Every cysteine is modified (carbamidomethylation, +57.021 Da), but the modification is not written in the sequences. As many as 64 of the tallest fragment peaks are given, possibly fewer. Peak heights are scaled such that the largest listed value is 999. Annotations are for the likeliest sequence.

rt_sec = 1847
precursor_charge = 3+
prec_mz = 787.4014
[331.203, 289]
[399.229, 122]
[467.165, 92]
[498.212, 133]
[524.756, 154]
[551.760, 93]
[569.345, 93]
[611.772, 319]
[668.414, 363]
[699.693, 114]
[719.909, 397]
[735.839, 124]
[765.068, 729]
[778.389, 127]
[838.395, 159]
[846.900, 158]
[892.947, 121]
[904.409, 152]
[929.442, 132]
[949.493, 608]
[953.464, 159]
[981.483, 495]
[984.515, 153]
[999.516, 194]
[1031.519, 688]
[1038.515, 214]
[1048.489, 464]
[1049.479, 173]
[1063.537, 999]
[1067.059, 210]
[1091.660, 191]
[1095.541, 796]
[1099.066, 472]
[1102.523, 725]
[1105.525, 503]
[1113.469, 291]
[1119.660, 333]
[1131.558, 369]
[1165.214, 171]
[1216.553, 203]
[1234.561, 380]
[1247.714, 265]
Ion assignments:
331.20  y3
399.23  b4
668.41  b6
838.40  y15-NH3 2+
846.90  y15 2+
949.49  y17-CH4SO 2+
953.46  y8
981.48  y17 2+
1049.48  y9-CH4SO
1091.66  a11
1095.54  y19 2+
1113.47  y9
1119.66  b11
1247.71  b12
Best hit: VAEVIRPPSGLQCSQM(ox)M(ox)LSPK, high, 90%
Chemical formula: C99H170N28O32S3 | Intensity explained: 34% | Backbone bonds with an ion: 7 of 20 | Neutral mass: 2359.182 Da

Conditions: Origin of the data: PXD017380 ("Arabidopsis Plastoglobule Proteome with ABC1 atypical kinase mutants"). Material from Arabidopsis thaliana was analysed. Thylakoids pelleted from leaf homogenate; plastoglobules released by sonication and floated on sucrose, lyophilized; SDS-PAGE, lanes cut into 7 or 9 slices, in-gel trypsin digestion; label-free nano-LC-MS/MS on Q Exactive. Sample details: strain: Col-0; time: 2.5 weeks growth; medium: soil, 16 hour photoperiod. Proteolytic enzyme: trypsin. Data were collected on Q Exactive.